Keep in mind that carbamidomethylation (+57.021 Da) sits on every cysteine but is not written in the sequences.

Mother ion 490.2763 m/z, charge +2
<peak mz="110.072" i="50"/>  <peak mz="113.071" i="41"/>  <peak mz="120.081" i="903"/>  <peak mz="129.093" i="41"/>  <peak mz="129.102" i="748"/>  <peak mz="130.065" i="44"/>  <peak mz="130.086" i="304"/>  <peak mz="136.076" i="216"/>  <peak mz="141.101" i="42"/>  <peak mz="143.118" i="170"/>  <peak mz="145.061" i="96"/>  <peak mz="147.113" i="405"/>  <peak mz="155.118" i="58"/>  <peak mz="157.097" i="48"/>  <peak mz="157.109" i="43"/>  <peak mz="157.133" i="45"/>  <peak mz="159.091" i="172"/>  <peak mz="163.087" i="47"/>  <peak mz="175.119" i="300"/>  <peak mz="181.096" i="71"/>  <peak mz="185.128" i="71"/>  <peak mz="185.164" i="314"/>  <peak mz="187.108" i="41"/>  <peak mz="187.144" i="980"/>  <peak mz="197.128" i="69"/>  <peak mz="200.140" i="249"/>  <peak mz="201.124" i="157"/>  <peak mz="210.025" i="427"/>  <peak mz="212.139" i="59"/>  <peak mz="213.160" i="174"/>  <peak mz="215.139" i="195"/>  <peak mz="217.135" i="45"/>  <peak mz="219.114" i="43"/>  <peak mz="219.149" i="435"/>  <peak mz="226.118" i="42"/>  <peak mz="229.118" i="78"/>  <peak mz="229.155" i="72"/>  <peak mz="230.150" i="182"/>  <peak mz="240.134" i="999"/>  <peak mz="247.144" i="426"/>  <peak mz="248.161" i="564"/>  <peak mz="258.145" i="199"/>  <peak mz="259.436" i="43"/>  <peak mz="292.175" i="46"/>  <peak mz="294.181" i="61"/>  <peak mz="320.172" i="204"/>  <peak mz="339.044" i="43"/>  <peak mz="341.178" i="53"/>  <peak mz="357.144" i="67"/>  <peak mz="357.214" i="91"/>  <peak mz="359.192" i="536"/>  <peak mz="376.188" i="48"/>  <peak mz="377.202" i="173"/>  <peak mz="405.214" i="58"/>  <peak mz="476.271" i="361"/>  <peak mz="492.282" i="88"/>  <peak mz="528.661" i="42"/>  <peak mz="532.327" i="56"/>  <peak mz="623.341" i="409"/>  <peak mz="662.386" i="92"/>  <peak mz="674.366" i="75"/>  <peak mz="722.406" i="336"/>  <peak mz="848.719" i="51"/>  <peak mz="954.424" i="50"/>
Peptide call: (carb)-TIVFVETK (prob. 45%); else (carb)-TLVFVETK (prob. 45%)
I/L variants: identical fragment masses.
Explained peaks (best match): immonium F 120.081, y1-H2O 129.102, y1-NH3 130.086, b1 145.061, y1 147.113, internal IV-CO 185.164, internal VE-CO 201.124, internal IV 213.160, internal VF-CO 219.149, internal VE 229.118, a2 230.150, b2-H2O 240.134, internal VF 247.144, y2 248.161, b2 258.145, b3 357.214, y3-H2O 359.192, internal FVE 376.188, y3 377.202, y4 476.271, y5 623.341, y6 722.406

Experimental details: Taxon: Homo sapiens. Conditions of this sample: strain: HEK293T; material: cells; treatment: RAD52-FLAG bait; extract: anti-FLAG immunoprecipitation. The digesting enzyme was trypsin. MS/MS on Q Exactive, fragmentation by HCD.